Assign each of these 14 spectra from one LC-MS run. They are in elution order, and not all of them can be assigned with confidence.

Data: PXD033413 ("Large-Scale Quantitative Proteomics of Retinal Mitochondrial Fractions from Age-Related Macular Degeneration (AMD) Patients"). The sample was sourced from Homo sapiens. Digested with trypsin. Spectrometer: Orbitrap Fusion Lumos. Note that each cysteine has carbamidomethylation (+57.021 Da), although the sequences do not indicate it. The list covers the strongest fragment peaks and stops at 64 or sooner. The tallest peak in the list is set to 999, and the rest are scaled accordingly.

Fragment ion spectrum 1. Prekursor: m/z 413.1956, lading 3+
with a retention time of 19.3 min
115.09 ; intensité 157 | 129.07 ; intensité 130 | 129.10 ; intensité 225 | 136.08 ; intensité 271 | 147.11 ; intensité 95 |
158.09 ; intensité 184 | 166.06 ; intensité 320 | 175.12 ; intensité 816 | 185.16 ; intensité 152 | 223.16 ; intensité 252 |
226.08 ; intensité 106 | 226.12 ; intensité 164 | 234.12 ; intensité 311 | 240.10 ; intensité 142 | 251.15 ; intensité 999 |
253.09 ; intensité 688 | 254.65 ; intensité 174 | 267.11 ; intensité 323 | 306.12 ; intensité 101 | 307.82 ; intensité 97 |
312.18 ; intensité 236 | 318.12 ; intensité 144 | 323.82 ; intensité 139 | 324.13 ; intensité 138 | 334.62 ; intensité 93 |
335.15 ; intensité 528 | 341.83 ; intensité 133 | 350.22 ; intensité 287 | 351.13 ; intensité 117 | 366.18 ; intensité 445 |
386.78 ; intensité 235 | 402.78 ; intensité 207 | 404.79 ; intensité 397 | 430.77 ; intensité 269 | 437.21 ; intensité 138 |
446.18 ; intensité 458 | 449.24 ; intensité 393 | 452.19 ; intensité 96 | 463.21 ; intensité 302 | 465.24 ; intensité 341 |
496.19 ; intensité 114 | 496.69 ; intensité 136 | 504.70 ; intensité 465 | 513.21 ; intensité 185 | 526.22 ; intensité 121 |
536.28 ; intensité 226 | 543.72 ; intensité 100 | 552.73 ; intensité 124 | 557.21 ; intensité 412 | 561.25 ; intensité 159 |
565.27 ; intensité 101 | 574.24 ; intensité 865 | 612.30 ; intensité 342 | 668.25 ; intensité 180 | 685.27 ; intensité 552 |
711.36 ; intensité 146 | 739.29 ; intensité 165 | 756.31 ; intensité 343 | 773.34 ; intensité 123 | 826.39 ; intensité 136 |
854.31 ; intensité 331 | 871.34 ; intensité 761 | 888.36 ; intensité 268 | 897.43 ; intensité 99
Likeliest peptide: VLHDAQQ[Ammonia-loss]QCR, leaning; else VLHDAQQQ[Ammonia-loss]CR, doubtful
The site of the modification is ambiguous.
Measured neutral mass: 1236.565 Da
Peak annotations for the first candidate: 158.09 [y1-NH3], 175.12 [y1], 185.16 [a2], 223.16 [internal LH-CO], 240.10 [internal QQ[Ammonia-loss]], 251.15 [internal LH], 253.09 [internal HD], 318.12 [y2-NH3], 324.13 [internal HDA], 335.15 [y2], 350.22 [b3], 366.18 [internal LHD], 437.21 [internal LHDA], 446.18 [y3-NH3], 452.19 [internal HDAQ], 463.21 [y3], 465.24 [b4], 504.70 [y8-NH3(2+)], 513.21 [y8(2+)], 536.28 [b5], 557.21 [y4-NH3], 561.25 [y9-NH3(2+)], 574.24 [y4], 685.27 [y5-NH3], 756.31 [y6-NH3], 773.34 [y6], 871.34 [y7-NH3], 888.36 [y7]

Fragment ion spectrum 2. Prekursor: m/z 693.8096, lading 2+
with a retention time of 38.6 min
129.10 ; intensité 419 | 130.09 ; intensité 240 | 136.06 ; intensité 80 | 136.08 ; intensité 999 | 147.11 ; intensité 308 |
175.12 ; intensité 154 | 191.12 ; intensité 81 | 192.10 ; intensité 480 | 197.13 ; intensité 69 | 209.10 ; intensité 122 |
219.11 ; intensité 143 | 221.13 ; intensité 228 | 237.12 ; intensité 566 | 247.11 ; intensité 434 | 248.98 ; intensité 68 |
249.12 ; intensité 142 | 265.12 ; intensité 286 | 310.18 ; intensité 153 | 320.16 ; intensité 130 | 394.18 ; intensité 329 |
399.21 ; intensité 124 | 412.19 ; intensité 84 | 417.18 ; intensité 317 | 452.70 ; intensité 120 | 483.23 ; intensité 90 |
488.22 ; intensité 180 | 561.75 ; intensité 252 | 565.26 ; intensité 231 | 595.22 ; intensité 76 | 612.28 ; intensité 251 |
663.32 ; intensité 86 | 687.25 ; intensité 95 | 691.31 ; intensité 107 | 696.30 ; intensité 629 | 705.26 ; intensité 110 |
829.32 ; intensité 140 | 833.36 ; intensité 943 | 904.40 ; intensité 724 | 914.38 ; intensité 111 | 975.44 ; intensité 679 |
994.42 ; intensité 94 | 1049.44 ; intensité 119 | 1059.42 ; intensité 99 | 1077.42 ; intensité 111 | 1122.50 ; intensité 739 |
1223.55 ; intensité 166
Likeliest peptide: YTFAAHMDGT[Dehydrated]YK, tentative; else YTFAAHMD[Dehydrated]GTYK, tentative
The site of the modification is ambiguous.
Measured neutral mass: 1385.605 Da
Peak annotations for the first candidate: 129.10 [y1-H2O], 130.09 [y1-NH3], 136.08 [imm(Y)], 147.11 [y1], 191.12 [internal FA-CO], 209.10 [internal AH], 219.11 [internal FA], 221.13 [internal TF-CO], 237.12 [a2], 247.11 [b2-H2O], 249.12 [internal TF], 265.12 [b2], 310.18 [y2], 320.16 [internal TFA], 394.18 [b3-H2O], 412.19 [b3], 417.18 [y7(2+)], 452.70 [y8(2+)], 483.23 [b4], 488.22 [y9(2+)], 561.75 [y10(2+)], 565.26 [y5], 612.28 [y11(2+)], 696.30 [y6], 833.36 [y7], 904.40 [y8], 975.44 [y9], 994.42 [b9], 1059.42 [b10-H2O], 1122.50 [y10], 1223.55 [y11]

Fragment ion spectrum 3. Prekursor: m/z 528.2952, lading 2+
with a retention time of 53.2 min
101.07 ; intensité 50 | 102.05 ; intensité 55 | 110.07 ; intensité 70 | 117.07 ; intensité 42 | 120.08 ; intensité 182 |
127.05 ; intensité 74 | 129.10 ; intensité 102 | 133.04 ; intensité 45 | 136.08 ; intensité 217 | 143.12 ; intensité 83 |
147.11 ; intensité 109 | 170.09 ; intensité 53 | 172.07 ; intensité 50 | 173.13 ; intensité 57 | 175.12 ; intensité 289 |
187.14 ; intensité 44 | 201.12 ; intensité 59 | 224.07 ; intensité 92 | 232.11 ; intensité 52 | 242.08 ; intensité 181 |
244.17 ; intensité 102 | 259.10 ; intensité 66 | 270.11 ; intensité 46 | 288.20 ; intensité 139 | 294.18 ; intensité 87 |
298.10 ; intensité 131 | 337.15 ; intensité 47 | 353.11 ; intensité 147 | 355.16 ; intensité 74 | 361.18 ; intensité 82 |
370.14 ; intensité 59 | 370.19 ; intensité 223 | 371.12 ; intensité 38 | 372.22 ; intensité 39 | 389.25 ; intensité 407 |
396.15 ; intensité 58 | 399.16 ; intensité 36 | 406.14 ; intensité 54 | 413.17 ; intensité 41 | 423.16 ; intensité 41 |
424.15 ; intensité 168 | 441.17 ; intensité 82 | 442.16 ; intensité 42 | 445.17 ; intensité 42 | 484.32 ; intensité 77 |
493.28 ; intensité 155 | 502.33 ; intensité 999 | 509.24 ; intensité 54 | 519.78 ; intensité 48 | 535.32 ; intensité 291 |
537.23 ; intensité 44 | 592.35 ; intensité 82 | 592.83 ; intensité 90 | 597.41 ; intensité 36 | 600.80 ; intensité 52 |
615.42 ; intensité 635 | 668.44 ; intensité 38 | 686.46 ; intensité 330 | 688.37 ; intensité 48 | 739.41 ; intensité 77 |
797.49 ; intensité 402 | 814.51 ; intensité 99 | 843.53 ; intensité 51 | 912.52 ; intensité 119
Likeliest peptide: GS[Dehydrated]DQAIITLR, leaning; else GSD[Dehydrated]QAIITLR, doubtful
The site of the modification is ambiguous.
Measured neutral mass: 1054.576 Da
Peak annotations for the first candidate: 101.07 [imm(Q)], 127.05 [b2], 175.12 [y1], 224.07 [b3-H2O], 242.08 [b3], 288.20 [y2], 353.11 [b4-NH3], 370.14 [b4], 372.22 [y3-NH3], 389.25 [y3], 423.16 [b5-H2O], 424.15 [b5-NH3], 441.17 [b5], 484.32 [y4-H2O], 502.33 [y4], 519.78 [prec-NH3(2+)], 537.23 [b6-NH3], 597.41 [y5-H2O], 615.42 [y5], 668.44 [y6-H2O], 686.46 [y6], 797.49 [y7-NH3], 814.51 [y7], 912.52 [y8-NH3]

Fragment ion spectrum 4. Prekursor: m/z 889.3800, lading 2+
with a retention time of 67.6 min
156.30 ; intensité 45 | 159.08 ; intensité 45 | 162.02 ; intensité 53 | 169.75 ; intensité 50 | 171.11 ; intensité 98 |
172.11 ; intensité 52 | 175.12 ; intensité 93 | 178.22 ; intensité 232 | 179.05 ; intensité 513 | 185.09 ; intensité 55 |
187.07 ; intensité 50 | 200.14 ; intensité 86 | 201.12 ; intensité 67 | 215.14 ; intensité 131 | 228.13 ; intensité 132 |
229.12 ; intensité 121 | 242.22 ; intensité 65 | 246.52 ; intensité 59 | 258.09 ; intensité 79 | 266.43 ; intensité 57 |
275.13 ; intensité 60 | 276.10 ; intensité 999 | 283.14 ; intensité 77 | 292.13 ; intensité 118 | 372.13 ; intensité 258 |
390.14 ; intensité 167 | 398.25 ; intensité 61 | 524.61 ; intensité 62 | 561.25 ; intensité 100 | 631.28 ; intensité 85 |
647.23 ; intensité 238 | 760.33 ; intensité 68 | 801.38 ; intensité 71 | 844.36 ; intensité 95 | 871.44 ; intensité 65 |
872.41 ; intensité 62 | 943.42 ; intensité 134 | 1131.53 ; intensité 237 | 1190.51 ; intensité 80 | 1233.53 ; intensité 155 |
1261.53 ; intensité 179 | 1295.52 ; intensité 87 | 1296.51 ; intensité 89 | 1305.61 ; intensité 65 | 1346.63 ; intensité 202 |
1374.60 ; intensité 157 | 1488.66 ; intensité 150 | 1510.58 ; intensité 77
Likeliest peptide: GLLDSEDCKLPCNPC, fairly confident
Precursor error: -1.5 ppm | Measured neutral mass: 1776.745 Da | Residues the ladder does not order: G1-L2, L3-L10, P11-C12
Peak annotations: 171.11 [b2], 179.05 [y1], 258.09 [y2-H2O], 276.10 [y2], 372.13 [y3-H2O], 390.14 [y3], 647.23 [y5], 1131.53 [b10]

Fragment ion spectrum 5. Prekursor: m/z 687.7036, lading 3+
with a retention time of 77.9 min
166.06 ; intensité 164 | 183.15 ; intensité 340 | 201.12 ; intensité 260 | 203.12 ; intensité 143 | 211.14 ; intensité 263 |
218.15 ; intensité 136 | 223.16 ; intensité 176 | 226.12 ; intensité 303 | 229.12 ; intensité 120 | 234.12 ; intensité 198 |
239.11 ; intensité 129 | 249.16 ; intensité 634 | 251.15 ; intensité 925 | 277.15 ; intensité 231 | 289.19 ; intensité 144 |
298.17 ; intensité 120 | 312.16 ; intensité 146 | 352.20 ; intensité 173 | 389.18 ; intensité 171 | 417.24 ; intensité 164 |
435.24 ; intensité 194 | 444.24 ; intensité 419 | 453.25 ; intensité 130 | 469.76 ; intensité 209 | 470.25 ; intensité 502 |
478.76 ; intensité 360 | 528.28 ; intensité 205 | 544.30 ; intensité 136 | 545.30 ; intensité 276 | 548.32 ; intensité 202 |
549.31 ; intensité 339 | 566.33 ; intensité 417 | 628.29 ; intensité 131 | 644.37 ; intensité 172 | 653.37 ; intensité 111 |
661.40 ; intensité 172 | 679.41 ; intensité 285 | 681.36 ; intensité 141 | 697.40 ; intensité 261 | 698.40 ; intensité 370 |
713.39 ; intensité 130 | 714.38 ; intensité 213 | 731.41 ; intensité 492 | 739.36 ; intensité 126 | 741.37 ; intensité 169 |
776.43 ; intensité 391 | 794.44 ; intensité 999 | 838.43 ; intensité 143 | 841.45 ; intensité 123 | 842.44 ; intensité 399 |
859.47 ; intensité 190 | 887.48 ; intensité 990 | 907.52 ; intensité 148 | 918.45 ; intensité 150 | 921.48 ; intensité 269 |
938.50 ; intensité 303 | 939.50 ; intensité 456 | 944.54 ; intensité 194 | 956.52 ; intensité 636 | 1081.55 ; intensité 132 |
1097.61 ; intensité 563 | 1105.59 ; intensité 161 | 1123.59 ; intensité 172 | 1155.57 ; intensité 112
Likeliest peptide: LHTTLLDITD[Dehydrated]PQSVQQAAK, tentative; else LHTTLLDIT[Dehydrated]DPQSVQQAAK, doubtful
The site of the modification is ambiguous.
Measured neutral mass: 2060.089 Da
Peak annotations for the first candidate: 201.12 [y2-NH3], 218.15 [y2], 223.16 [a2], 226.12 [internal PQ], 229.12 [internal LD], 239.11 [internal HT], 251.15 [b2], 289.19 [y3], 312.16 [internal ITD[Dehydrated]], 352.20 [b3], 417.24 [y4], 435.24 [b4-H2O], 453.25 [b4], 469.76 [y9-H2O(2+)], 470.25 [y9-NH3(2+)], 478.76 [y9(2+)], 528.28 [y5-NH3], 544.30 [b10-H2O(2+)], 545.30 [y5], 548.32 [b5-H2O], 566.33 [b5], 644.37 [y6], 661.40 [b6-H2O], 679.41 [b6], 713.39 [y7-H2O], 714.38 [y7-NH3], 731.41 [y7], 776.43 [b7-H2O], 794.44 [b7], 841.45 [y8-H2O], 842.44 [y8-NH3], 859.47 [y8], 907.52 [b8], 938.50 [y9-H2O], 939.50 [y9-NH3], 956.52 [y9], 1105.59 [b10]

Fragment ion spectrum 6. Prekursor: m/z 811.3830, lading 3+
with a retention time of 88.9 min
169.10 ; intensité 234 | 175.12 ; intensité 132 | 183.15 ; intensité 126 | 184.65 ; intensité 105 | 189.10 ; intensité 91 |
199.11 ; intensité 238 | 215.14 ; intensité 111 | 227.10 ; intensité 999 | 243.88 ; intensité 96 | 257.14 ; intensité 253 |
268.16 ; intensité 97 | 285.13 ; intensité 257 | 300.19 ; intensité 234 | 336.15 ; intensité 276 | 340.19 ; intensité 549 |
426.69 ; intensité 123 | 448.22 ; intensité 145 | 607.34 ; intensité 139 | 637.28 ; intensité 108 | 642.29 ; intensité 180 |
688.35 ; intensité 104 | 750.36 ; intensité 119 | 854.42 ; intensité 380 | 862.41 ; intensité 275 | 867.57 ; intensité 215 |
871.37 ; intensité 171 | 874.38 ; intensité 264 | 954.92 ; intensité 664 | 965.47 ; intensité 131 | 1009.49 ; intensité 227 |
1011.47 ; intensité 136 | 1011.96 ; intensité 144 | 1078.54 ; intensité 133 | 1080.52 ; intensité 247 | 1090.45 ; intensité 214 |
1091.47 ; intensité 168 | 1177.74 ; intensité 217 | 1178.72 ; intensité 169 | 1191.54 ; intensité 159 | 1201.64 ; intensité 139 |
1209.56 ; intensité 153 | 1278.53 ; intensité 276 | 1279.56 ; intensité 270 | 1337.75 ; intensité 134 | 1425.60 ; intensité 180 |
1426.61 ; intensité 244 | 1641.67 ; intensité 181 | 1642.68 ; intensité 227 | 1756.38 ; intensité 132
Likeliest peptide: LAPELPAVSEFSTSETMGHSADR, fairly confident
Precursor error: -2.2 ppm | Measured neutral mass: 2431.127 Da | Residues the ladder does not order: L1-E4, P6-V8, S9-E10, S12-T13, S14-E15, T16-M17, G18-H19, S20-D22
Peak annotations: 175.12 [y1], 268.16 [internal PAV], 340.19 [internal PEL], 448.22 [y4], 642.29 [y6], 874.38 [y8], 954.92 [y18(2+)], 1011.47 [y19(2+)], 1090.45 [y10], 1278.53 [y12], 1425.60 [y13], 1426.61 [y13 13C], 1641.67 [y15], 1642.68 [y15 13C]

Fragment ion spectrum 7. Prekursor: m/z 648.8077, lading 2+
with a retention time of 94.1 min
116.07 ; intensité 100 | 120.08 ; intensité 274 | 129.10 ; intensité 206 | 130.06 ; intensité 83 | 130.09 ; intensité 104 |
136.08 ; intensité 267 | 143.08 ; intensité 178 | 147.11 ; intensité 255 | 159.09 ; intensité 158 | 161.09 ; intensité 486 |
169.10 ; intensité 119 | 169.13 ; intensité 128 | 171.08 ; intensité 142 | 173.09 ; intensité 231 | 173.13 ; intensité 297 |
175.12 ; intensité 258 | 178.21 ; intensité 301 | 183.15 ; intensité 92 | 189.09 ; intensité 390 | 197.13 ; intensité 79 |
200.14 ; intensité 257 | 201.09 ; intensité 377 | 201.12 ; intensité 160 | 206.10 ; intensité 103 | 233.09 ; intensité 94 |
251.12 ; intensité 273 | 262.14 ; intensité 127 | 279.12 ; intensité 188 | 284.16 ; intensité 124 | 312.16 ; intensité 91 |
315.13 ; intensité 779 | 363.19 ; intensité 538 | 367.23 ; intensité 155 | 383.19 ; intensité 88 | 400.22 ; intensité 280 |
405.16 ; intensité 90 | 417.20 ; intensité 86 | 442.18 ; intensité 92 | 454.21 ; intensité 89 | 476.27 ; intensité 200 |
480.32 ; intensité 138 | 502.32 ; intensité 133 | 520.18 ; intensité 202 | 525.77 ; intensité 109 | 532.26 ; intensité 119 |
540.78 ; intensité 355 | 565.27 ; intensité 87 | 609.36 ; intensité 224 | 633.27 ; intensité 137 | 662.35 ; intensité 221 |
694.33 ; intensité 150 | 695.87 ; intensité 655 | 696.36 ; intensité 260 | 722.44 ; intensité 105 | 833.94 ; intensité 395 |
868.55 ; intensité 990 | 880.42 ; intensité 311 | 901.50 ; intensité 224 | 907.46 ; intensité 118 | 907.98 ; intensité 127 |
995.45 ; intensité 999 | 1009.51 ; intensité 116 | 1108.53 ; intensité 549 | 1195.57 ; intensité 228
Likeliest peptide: TSLDW[Dioxidation]WITDK, fairly confident
Precursor error: -2.0 ppm | Measured neutral mass: 1295.601 Da | Residues the ladder does not order: none
Peak annotations: 129.10 [y1-H2O], 130.09 [y1-NH3], 147.11 [y1], 159.09 [imm(W)], 161.09 [a2], 171.08 [b2-H2O], 189.09 [b2], 262.14 [y2], 284.16 [b3-H2O], 363.19 [y3], 417.20 [b4], 476.27 [y4], 520.18 [internal DW[Dioxidation]W], 633.27 [internal LDW[Dioxidation]W], 662.35 [y5], 880.42 [y6], 995.45 [y7], 1108.53 [y8], 1195.57 [y9]

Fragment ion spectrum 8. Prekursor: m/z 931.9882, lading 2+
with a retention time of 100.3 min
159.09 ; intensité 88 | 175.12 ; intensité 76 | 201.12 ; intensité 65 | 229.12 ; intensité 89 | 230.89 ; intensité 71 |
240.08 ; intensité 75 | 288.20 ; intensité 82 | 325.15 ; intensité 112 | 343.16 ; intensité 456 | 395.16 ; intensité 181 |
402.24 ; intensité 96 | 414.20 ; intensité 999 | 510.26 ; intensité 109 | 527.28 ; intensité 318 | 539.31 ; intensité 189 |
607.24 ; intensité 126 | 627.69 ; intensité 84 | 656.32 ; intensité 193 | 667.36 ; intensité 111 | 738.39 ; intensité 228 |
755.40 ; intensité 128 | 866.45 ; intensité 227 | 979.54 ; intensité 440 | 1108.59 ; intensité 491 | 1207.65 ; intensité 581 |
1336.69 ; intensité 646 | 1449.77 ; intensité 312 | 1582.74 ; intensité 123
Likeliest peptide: [Formyl]-TVNALEVELQAQHNLR, fairly confident
Precursor error: -1.5 ppm | Measured neutral mass: 1861.962 Da | Residues the ladder does not order: T1-V2
Peak annotations: 175.12 [y1], 201.12 [a2], 229.12 [b2], 288.20 [y2], 325.15 [b3-H2O], 343.16 [b3], 402.24 [y3], 414.20 [b4], 510.26 [b5-NH3], 527.28 [b5], 539.31 [y4], 656.32 [b6], 667.36 [y5], 738.39 [y6], 755.40 [b7], 866.45 [y7], 979.54 [y8], 1108.59 [y9], 1207.65 [y10], 1336.69 [y11], 1449.77 [y12]

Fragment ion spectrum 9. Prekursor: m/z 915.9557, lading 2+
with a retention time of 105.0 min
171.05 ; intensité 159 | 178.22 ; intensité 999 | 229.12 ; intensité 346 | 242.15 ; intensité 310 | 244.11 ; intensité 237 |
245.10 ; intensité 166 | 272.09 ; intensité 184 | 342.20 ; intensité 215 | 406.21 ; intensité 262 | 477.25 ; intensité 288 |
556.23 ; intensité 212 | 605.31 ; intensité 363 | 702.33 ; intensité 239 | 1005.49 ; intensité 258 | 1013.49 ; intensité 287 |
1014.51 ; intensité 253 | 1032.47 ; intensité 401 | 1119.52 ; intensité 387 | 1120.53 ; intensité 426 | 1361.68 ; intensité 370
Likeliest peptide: LDLQEINN[Deamidated]WVQAQMK, fairly confident
Precursor error: -0.7 ppm | Measured neutral mass: 1829.897 Da | Residues the ladder does not order: L1-D2, E5-I6, N8-V10, Q13-K15
Peak annotations: 229.12 [b2], 342.20 [b3], 406.21 [y3], 477.25 [y4], 605.31 [y5], 1005.49 [y8], 1119.52 [y9], 1120.53 [y9 13C], 1361.68 [y11]

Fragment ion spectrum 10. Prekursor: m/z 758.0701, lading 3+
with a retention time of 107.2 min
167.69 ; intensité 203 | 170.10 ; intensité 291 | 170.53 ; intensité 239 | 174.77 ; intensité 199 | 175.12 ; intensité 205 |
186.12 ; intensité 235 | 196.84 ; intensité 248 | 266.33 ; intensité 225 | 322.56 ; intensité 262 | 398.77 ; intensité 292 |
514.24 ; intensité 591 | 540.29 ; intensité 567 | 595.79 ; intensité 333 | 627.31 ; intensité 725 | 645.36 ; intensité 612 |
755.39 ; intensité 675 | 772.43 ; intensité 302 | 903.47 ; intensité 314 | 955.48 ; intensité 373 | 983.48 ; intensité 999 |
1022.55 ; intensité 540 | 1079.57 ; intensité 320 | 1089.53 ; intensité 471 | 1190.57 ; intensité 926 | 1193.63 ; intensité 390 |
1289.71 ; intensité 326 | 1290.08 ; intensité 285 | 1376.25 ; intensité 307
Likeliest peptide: M[Oxidation]GLVD[Dehydrated]QLVEPLGPGLKPPEER, doubtful
Measured neutral mass: 2271.188 Da
Peak annotations: 175.12 [y1], 514.24 [b5], 540.29 [y10(2+)], 627.31 [y5], 645.36 [y12(2+)], 755.39 [b7], 983.48 [b9], 1022.55 [y9], 1079.57 [y10], 1193.63 [b11], 1289.71 [y12]

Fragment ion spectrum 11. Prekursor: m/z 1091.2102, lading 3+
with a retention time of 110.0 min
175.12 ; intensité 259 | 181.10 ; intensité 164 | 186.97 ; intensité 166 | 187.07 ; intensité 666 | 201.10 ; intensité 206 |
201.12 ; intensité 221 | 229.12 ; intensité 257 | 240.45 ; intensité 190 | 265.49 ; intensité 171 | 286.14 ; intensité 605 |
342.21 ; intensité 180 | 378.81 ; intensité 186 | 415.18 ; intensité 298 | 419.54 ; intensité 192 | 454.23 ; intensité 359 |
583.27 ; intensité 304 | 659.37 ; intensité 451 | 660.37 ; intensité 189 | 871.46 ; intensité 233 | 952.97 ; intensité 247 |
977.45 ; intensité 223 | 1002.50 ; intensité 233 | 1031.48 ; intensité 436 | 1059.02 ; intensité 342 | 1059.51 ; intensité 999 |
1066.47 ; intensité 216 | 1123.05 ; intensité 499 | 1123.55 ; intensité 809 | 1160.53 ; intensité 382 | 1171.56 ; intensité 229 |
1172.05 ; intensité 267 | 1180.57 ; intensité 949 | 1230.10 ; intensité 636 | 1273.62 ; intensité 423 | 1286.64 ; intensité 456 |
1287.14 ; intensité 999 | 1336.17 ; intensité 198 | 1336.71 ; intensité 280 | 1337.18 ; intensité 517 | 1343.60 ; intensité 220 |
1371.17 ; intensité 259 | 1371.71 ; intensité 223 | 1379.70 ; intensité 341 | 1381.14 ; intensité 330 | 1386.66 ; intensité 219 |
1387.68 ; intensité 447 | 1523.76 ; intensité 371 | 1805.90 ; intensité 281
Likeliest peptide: EVGEVSVLVN[Deamidated]NAGVVSGHHLLECPDELIER, tentative; else EVGEVSVLVNN[Deamidated]AGVVSGHHLLECPDELIER, doubtful
The site of the modification is ambiguous.
Measured neutral mass: 3270.609 Da
Peak annotations for the first candidate: 175.12 [y1], 187.07 [internal GE], 201.12 [a2], 229.12 [b2], 286.14 [b3], 415.18 [b4], 583.27 [b6-H2O], 659.37 [y5], 871.46 [y7], 1031.48 [y8], 1123.05 [y20(2+)], 1123.55 [b11-H2O], 1160.53 [y9], 1171.56 [y21-H2O(2+)], 1172.05 [y21-NH3(2+)], 1180.57 [y21(2+)], 1230.10 [y22(2+)], 1273.62 [y10], 1286.64 [y23(2+)], 1287.14 [y23(2+) 13C], 1336.17 [y24(2+)], 1371.17 [y25-NH3(2+)], 1379.70 [y25(2+)], 1523.76 [y12]

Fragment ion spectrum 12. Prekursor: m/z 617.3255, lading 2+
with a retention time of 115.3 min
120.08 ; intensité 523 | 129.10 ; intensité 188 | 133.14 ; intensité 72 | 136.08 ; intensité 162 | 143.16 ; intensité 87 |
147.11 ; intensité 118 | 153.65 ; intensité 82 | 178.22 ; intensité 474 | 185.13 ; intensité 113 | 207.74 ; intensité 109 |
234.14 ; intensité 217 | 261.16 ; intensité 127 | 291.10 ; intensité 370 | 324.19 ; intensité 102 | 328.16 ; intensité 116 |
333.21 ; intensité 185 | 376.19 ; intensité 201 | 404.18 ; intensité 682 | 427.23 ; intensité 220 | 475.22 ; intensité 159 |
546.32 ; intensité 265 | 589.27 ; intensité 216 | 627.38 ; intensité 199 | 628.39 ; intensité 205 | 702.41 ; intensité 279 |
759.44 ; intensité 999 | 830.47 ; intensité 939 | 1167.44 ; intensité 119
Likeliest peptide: [Formyl]-DFLAGGVAAAVSK, fairly confident
Precursor error: -3.0 ppm | Measured neutral mass: 1232.636 Da | Residues the ladder does not order: D1-F2
Peak annotations: 120.08 [imm(F)], 129.10 [y1-H2O], 147.11 [y1], 185.13 [internal LA], 234.14 [y2], 261.16 [internal FL], 291.10 [b2], 333.21 [y3], 376.19 [a3], 404.18 [b3], 475.22 [b4], 546.32 [y6], 589.27 [b6], 627.38 [y7-H2O], 702.41 [y8], 759.44 [y9], 830.47 [y10]

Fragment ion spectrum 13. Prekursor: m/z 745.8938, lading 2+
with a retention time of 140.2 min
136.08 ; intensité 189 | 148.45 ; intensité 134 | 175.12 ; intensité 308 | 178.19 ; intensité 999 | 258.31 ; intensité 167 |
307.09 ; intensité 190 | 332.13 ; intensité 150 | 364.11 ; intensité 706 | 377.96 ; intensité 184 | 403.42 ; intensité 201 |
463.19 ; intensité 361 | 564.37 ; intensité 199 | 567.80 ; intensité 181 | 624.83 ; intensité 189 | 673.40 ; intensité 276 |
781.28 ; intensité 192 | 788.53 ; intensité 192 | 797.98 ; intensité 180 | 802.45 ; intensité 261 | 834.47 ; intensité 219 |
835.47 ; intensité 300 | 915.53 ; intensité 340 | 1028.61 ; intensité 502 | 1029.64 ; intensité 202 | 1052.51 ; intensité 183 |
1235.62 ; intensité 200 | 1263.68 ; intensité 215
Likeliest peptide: [Formyl]-DYGVLLEGSGLALR, fairly confident
Precursor error: -3.1 ppm | Measured neutral mass: 1489.773 Da | Residues the ladder does not order: D1-Y2, G8-L13
Peak annotations: 136.08 [imm(Y)], 175.12 [y1], 307.09 [b2], 364.11 [b3], 463.19 [b4], 673.40 [y7], 802.45 [y8], 915.53 [y9], 1028.61 [y10]

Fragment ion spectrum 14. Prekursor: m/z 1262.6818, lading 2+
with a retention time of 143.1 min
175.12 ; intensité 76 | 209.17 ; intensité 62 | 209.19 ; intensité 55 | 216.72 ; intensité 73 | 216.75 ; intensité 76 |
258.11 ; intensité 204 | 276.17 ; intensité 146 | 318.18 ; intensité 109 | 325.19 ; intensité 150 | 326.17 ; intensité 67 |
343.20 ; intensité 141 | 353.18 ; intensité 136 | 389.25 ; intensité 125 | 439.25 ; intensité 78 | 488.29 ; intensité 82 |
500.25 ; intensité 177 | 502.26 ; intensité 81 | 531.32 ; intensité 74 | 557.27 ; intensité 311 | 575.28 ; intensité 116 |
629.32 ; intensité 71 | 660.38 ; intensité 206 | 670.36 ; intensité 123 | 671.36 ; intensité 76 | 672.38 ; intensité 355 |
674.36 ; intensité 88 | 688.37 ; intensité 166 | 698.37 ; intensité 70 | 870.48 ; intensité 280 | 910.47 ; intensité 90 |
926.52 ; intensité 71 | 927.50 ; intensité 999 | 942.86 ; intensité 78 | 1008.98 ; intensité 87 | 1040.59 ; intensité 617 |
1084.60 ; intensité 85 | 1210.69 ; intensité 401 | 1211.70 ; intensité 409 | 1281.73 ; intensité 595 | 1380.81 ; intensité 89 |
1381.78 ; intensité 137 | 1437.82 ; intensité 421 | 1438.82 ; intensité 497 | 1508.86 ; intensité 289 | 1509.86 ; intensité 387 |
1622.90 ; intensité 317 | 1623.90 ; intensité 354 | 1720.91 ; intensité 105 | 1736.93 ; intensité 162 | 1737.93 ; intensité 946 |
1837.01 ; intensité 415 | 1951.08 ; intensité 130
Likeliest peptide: EAGLFGLVN[Deamidated]NAGVAGIIGPTPWLTR, leaning; else EAGLFGLVNN[Deamidated]AGVAGIIGPTPWLTR, doubtful
The site of the modification is ambiguous.
Measured neutral mass: 2523.349 Da
Peak annotations for the first candidate: 175.12 [y1], 258.11 [b3], 276.17 [y2], 318.18 [internal GLF], 353.18 [b4-H2O], 389.25 [y3], 500.25 [b5-H2O], 557.27 [b6-H2O], 575.28 [b6], 660.38 [a7], 670.36 [b7-H2O], 672.38 [y5], 688.37 [b7], 870.48 [y7], 910.47 [y8-NH3], 927.50 [y8], 1040.59 [y9], 1210.69 [y11], 1211.70 [y11 13C], 1281.73 [y12], 1380.81 [y13], 1437.82 [y14], 1438.82 [y14 13C], 1508.86 [y15], 1509.86 [y15 13C], 1622.90 [y16], 1623.90 [y16 13C], 1720.91 [y17-NH3], 1737.93 [y17], 1837.01 [y18]